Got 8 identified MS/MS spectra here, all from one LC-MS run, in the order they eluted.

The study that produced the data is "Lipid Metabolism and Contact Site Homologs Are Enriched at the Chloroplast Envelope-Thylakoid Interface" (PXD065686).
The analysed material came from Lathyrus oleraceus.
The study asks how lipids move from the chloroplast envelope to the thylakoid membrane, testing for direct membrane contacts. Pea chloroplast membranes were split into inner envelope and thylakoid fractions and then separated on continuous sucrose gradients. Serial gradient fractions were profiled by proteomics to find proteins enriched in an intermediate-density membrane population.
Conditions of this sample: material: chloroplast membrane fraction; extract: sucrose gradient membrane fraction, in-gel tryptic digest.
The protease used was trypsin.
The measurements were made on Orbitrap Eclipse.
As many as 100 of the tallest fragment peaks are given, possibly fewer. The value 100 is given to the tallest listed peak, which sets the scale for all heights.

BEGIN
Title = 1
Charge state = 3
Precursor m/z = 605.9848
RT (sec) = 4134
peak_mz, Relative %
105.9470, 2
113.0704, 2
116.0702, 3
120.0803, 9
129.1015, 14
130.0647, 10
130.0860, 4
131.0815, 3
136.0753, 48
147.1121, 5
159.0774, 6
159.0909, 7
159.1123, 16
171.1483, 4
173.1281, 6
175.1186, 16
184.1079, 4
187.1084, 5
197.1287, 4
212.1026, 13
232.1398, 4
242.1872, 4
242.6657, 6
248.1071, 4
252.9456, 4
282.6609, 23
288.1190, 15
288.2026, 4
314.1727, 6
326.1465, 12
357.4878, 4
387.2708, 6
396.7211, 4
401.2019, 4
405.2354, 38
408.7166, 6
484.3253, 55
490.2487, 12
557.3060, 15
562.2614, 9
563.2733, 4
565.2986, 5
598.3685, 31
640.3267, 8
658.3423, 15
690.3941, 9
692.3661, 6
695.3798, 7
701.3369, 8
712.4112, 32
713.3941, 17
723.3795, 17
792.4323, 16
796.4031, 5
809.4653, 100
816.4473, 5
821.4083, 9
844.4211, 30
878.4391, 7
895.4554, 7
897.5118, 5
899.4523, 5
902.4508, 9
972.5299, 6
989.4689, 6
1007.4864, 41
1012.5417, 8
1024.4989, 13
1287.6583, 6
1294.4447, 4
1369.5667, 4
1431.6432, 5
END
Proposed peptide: TGEIKEWYPNNPVLR
Estimated probability: 99%
Calculated monoisotopic mass: 1814.9315 Da
Precursor error: +0.6 ppm
Protein's organism: Pisum sativum
Marked peaks: y7 = 809.4653, y4 = 484.3253, imm Y = 136.0753, b8 = 1007.4864, y7++ = 405.2354, y6 = 712.4112, y5 = 598.3685, b7 = 844.4211, y7-NH3 = 792.4323, y1 = 175.1186, internal-IKEW = 557.3060, b6 = 658.3423, b3 = 288.1190, internal-PN = 212.1026, internal-PNN = 326.1465, b6-H2O = 640.3267, y6-NH3 = 695.3798, imm W = 159.0909, y4++ = 242.6657, y10 = 1287.6583, b2 = 159.0774, y3 = 387.2708, b8-H2O = 989.4689, y8 = 972.5299, internal-PN-CO = 184.1079, internal-PV = 197.1287, b4 = 401.2019, y2 = 288.2026, y7-NH3++ = 396.7211, internal-IK = 242.1872, a2 = 131.0815

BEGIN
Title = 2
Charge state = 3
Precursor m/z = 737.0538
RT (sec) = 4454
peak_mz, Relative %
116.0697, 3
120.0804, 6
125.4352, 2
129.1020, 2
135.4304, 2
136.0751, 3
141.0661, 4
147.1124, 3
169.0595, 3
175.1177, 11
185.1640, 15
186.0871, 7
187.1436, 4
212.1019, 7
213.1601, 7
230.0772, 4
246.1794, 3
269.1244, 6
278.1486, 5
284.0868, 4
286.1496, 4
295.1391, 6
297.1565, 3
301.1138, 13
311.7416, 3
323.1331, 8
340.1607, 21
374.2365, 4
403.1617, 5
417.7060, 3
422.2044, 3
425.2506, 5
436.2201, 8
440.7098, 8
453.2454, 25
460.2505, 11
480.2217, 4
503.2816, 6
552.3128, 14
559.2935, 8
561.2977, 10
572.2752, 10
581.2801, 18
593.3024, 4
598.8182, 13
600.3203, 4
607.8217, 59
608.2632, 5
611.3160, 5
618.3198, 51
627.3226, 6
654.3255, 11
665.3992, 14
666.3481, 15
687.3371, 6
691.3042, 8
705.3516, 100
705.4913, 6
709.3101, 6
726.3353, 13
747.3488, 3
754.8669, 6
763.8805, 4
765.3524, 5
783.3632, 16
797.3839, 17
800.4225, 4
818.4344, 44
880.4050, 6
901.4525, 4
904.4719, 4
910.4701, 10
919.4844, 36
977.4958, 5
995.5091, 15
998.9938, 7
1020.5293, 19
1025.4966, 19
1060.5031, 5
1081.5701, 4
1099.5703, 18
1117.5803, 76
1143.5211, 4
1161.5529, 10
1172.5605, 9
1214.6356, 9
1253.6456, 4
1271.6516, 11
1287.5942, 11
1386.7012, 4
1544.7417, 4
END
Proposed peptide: VLPNGAISADGPPTTLSGTGIDR
Estimated probability: 99%
Calculated monoisotopic mass: 2208.1386 Da
Precursor error: +0.4 ppm
Marked peaks: y7 = 705.3516, y11 = 1117.5803, y12++ = 607.8217, y6 = 618.3198, y8 = 818.4344, y9 = 919.4844, internal-PNGAI = 453.2454, internal-PNGA = 340.1607, y10 = 1020.5293, y11-H2O = 1099.5703, a2 = 185.1640, b11 = 995.5091, b7 = 665.3992, b6 = 552.3128, y12-H2O++ = 598.8182, y4 = 460.2505, y1 = 175.1177, y13 = 1271.6516, y5 = 561.2977, y12 = 1214.6356, y11++ = 559.2935, internal-PN = 212.1019, y21++ = 998.9938, b2 = 213.1601, y13-H2O++ = 627.3226, internal-PNG = 269.1244, y7-H2O = 687.3371, b11-H2O = 977.4958, y8-H2O = 800.4225, y13-H2O = 1253.6456, y16-H2O++ = 763.8805, y16 = 1544.7417

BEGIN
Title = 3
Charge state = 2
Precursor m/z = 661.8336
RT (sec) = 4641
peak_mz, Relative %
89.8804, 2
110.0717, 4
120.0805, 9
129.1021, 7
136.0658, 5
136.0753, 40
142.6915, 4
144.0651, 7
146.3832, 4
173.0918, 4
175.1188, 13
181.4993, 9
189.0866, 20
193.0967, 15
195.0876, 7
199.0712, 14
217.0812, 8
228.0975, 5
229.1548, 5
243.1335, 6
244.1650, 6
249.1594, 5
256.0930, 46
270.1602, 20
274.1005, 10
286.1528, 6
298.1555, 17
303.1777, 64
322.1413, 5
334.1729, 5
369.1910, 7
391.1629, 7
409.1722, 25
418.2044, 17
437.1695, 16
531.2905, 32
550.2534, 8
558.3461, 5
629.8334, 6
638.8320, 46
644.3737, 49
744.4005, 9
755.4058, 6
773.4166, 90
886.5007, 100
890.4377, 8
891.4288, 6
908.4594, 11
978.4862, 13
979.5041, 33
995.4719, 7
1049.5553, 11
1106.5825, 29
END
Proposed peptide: DTGYLEIIDQR
Estimated probability: 99%
Calculated monoisotopic mass: 1321.6514 Da
Precursor error: +0.9 ppm
Protein's organism: Pisum sativum
Marked peaks: y7 = 886.5007, y6 = 773.4166, y2 = 303.1777, y5 = 644.3737, b3-H2O = 256.0930, imm Y = 136.0753, y4 = 531.2905, y9 = 1106.5825, a4 = 409.1722, a2 = 189.0866, y3 = 418.2044, b4 = 437.1695, b2-H2O = 199.0712, y1 = 175.1188, y8 = 1049.5553, b3 = 274.1005, b2 = 217.0812, b5 = 550.2534, y6-H2O = 755.4058, internal-LE = 243.1335, y2-NH3 = 286.1528, internal-TGY = 322.1413

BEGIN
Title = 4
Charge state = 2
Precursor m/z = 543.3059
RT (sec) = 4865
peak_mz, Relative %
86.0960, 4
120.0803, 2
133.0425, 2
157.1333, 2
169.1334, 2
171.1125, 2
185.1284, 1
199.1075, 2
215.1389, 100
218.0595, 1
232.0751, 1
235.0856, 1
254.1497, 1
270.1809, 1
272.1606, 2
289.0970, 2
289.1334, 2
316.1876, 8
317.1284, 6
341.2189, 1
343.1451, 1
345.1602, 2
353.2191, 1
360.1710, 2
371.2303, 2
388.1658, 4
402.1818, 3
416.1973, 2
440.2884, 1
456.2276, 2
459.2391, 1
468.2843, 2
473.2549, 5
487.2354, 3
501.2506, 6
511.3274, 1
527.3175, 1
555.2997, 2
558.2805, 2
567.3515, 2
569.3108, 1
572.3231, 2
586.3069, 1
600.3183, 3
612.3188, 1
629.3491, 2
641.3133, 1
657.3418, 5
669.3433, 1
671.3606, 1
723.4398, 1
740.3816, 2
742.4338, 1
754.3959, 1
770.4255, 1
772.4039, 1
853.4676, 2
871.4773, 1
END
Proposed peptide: LAC[+57.0215]GVVGLTPV
Estimated probability: 99%
Calculated monoisotopic mass: 1084.5951 Da
Precursor error: +2.0 ppm
Marked peaks: y2 = 215.1389, y3 = 316.1876, internal-C[+57.0215]GV = 317.1284, b5 = 501.2506, b7 = 657.3418, a5 = 473.2549, imm L/I = 86.0960, internal-AC[+57.0215]GV = 388.1658, b6 = 600.3183, b4 = 402.1818, internal-C[+57.0215]GVV = 416.1973, imm C(cam) = 133.0425, a2 = 157.1333, internal-GLT = 272.1606, y5-H2O = 468.2843, internal-AC[+57.0215]G = 289.0970, b3 = 345.1602, a7 = 629.3491, a6 = 572.3231, internal-VGLT = 371.2303, internal-GL = 171.1125, b9-H2O = 853.4676, y6-H2O = 567.3515, internal-TP = 199.1075, internal-GLT-H2O = 254.1497, b8 = 770.4255, internal-C[+57.0215]G = 218.0595, b2 = 185.1284, y8-H2O = 723.4398, internal-AC[+57.0215] = 232.0751, a8 = 742.4338, internal-VGL = 270.1809, b9 = 871.4773

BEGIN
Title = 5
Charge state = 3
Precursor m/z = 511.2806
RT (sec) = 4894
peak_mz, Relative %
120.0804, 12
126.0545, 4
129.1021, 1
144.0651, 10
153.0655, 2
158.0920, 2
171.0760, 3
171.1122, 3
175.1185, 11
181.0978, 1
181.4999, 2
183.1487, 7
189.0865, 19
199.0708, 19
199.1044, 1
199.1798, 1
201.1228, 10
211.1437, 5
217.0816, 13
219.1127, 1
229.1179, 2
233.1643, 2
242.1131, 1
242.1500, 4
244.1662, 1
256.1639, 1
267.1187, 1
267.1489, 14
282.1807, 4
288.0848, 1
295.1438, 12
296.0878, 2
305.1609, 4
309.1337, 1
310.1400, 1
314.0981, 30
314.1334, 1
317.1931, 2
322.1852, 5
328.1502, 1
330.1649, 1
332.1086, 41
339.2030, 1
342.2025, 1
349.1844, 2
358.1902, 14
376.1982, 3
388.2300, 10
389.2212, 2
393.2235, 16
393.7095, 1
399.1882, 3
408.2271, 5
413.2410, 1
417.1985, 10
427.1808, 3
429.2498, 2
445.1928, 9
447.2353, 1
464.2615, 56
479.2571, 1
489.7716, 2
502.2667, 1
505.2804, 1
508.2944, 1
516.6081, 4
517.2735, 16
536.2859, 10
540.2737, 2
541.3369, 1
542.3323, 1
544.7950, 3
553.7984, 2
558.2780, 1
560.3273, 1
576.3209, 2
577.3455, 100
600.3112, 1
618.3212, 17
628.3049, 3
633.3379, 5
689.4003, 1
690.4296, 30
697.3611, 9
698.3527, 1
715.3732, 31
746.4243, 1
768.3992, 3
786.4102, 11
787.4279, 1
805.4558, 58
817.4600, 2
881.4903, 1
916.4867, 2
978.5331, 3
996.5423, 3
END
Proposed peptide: FFIQPLAPTEAAAR
Estimated probability: 99%
Calculated monoisotopic mass: 1530.8195 Da
Precursor error: +0.3 ppm
Protein's organism: Pisum sativum
Marked peaks: y7 = 715.3732, y6 = 618.3212, y5 = 517.2735, a2 = 267.1489, y7++ = 358.1902, b2 = 295.1438, imm F = 120.0804, y1 = 175.1185, y8 = 786.4102, b4 = 536.2859, y4 = 388.2300, y7-H2O = 697.3611, b5 = 633.3379, b3 = 408.2271, internal-PLA = 282.1807, y8-H2O = 768.3992, y10-H2O = 978.5331, y10 = 996.5423, internal-APTE = 399.1882, b7 = 817.4600, y3 = 317.1931, y10-H2O++ = 489.7716, y1-NH3 = 158.0920, y11-H2O++ = 553.7984, y7-H2O++ = 349.1844, internal-FIQ = 389.2212, b6 = 746.4243, internal-IQP = 339.2030, y7-NH3 = 698.3527, internal-PTE-H2O = 310.1400, y8++ = 393.7095, y6-H2O = 600.3112, prec-H2O+++ = 505.2804, a4 = 508.2944, internal-PTE = 328.1502, y9-H2O = 881.4903
Another precursor seems to contribute: DTDILAAFR [z=2] - b2 = 217.0816, y2 = 322.1852, b3 = 332.1086, y3 = 393.2235, b4 = 445.1928, y4 = 464.2615, b5 = 558.2780, y5 = 577.3455, y6 = 690.4296, y7 = 805.4558

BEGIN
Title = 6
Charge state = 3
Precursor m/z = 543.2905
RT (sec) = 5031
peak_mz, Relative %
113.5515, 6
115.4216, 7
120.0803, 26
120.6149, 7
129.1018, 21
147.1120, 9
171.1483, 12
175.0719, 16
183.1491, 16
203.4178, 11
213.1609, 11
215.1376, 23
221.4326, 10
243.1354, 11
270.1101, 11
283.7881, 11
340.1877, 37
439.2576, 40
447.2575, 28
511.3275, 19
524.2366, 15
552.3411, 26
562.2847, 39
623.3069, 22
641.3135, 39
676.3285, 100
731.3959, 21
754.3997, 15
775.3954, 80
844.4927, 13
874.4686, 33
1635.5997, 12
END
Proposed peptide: DSPLEVIVVNDSGGVK
Estimated probability: 90%
Calculated monoisotopic mass: 1626.8465 Da
Precursor error: +2.0 ppm
Marked peaks: y7 = 676.3285, y8 = 775.3954, internal-PLEV = 439.2576, y6 = 562.2847, b6 = 641.3135, internal-PLE = 340.1877, y9 = 874.4686, y5 = 447.2575, internal-PLEVI = 552.3411, internal-LE-CO = 215.1376, b6-H2O = 623.3069, y1-H2O = 129.1018, a2 = 175.0719, b5-H2O = 524.2366, b7 = 754.3997, internal-VI = 213.1609, internal-LE = 243.1354, y1 = 147.1120

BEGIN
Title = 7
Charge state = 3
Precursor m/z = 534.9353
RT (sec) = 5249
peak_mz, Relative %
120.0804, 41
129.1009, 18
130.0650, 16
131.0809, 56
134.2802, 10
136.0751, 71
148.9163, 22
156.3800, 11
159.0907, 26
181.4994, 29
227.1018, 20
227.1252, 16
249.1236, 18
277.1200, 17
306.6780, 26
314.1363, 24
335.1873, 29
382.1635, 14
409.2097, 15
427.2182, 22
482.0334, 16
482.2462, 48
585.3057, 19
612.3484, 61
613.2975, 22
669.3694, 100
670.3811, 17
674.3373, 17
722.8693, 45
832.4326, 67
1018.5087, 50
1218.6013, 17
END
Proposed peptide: SAPESIWYGPDRPK
Estimated probability: 90%
Calculated monoisotopic mass: 1601.7838 Da
Precursor error: +0.2 ppm
Marked peaks: y6 = 669.3694, imm Y = 136.0751, y7 = 832.4326, y5 = 612.3484, a2 = 131.0809, y8 = 1018.5087, y12+++ = 482.2462, y12++ = 722.8693, y6++ = 335.1873, y5++ = 306.6780, imm W = 159.0907, internal-PES = 314.1363, internal-PESIW = 613.2975, internal-PESI = 427.2182, internal-PE = 227.1018, y1-H2O = 129.1009, y11++ = 674.3373

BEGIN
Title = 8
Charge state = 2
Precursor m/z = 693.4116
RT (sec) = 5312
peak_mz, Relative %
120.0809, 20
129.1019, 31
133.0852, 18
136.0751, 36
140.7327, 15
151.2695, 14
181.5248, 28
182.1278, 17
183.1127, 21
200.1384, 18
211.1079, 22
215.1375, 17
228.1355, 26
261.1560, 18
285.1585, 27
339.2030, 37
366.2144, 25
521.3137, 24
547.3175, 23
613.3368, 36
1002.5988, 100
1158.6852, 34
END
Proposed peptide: QVGVPSVVVFLNK
Estimated probability: 90%
Calculated monoisotopic mass: 1384.8078 Da
Precursor error: +0.6 ppm
Marked peaks: y9 = 1002.5988, y11 = 1158.6852, y1-H2O = 129.1019, b3 = 285.1585, b2 = 228.1355, b4-H2O = 366.2144, y4 = 521.3137, b2-NH3 = 211.1079, imm F = 120.0809, a2 = 200.1384, y2 = 261.1560